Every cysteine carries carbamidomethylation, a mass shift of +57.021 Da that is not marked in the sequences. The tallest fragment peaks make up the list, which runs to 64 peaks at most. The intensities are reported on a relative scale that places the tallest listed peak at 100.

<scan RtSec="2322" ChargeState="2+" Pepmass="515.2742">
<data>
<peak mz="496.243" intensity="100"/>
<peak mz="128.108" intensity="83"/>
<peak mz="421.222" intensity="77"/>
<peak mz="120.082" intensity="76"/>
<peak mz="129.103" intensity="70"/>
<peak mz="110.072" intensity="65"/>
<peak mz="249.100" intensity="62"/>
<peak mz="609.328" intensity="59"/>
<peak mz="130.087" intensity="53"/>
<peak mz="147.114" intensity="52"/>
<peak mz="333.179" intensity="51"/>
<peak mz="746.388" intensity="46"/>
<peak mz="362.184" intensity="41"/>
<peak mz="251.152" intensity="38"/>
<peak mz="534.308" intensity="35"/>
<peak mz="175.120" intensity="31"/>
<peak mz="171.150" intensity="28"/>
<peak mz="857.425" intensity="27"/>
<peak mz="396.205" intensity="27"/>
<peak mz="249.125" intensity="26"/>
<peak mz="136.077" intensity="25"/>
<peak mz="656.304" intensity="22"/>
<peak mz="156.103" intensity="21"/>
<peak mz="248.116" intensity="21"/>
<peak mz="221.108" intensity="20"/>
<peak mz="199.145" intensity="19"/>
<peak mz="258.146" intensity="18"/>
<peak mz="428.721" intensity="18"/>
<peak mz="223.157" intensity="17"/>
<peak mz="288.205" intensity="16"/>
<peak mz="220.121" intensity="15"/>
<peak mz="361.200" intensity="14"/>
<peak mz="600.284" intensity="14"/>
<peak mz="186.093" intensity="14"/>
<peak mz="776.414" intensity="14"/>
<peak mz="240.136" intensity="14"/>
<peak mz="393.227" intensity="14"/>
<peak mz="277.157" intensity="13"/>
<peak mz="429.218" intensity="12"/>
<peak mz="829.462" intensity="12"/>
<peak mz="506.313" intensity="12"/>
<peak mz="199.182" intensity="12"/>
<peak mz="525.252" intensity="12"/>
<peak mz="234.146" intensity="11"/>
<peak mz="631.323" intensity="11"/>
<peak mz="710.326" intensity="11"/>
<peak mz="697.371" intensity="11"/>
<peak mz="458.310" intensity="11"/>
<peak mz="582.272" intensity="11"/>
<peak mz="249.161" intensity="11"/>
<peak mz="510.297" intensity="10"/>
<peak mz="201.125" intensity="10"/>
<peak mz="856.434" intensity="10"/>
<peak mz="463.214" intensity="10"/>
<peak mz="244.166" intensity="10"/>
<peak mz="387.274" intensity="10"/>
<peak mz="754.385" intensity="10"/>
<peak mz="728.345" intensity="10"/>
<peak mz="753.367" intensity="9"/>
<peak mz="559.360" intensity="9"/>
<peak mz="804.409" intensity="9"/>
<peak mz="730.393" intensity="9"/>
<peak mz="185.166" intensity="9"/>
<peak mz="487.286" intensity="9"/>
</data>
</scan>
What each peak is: 110.07 = imm. H, 128.11 = a1, 129.10 = y1-H2O, 130.09 = y1-NH3, 136.08 = imm. Y, 147.11 = y1, 156.10 = b1, 223.16 = HL-CO internal, 249.16 = LY-CO internal, 251.15 = HL internal, 258.15 = y2-H2O, 277.16 = LY internal, 333.18 = y3, 393.23 = a3, 421.22 = b3, 428.72 = y7-H2O 2+, 429.22 = y7-NH3 2+, 496.24 = y4, 506.31 = a4, 534.31 = b4, 609.33 = y5, 697.37 = b5, 746.39 = y6, 856.43 = y7-H2O, 857.43 = y7-NH3
First choice: (+42.01)-IQHLYGEK (very strong, 99%)
Molecular formula: C47H72N12O14 | Monoisotopic mass: 1028.5291 Da | Share of listed intensity explained: 58% | Source protein: Matrix metalloproteinase-26 (MMP26, Q9NRE1) | Position in protein: 248-255 | Species: Homo sapiens | Measured neutral mass: 1028.534 Da | Residues whose order the peaks leave open: G6-E7

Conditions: Sample from Homo sapiens. Peptides were produced with trypsin as the protease. Tandem mass spectra were obtained by HCD.